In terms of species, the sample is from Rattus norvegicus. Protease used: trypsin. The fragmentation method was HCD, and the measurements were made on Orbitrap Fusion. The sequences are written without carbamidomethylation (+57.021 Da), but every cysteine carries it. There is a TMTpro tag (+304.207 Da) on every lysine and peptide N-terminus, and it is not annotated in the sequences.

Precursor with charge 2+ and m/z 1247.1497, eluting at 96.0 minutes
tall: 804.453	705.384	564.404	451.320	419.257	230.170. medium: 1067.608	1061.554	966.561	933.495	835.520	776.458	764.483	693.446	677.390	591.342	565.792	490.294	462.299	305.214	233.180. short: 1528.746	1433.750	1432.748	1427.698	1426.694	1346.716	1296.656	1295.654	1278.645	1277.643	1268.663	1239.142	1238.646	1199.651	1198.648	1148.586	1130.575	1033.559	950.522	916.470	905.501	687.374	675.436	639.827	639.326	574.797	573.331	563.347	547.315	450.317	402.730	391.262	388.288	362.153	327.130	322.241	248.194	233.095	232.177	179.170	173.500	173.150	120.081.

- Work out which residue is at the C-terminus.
  K, lysine.

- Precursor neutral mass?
  First m/z − 1.00728, then × 2: 2492.285 Da.

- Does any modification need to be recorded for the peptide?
  Nope.

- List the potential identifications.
  NATNVEQSFMTMAAEIK
Probability correct: 99%

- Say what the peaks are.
  y1 451.320 | y2 564.404 | y3 693.446 | y4 764.483 | y5 835.520 | y6 966.561 | y7 1067.608 | y8 1198.648 | y10 1432.748 | b1 419.257 | b2 490.294 | b3 591.342 | b4 705.384 | b5 804.453 | b6 933.495 | b7 1061.554 | b8 1148.586 | b9 1295.654 | b10 1426.694 | y3-H2O 675.436 | b3-H2O 573.331 | b4-H2O 687.374 | b6-NH3 916.470 | b8-H2O 1130.575 | b9-H2O 1277.643 | a1 391.262 | a2 462.299 | a3 563.347 | a4 677.390 | a5 776.458 | a6 905.501 | a7 1033.559 | precursor-NH3(2+) 1238.646 | internal MT 233.095 | immonium F 120.081 | intact tag 305.214 | y8+i 1199.651 | precursor-NH3(2+)+i 1239.142 | b9-H2O+i 1278.645 | b9+i 1296.656 | b10+i 1427.698 | y10+i 1433.750

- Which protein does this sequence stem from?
  Ras-related protein Rab-1A (Rab1A, Q6NYB7), residues 157 to 173 (not unique: other genes encoding it, 1).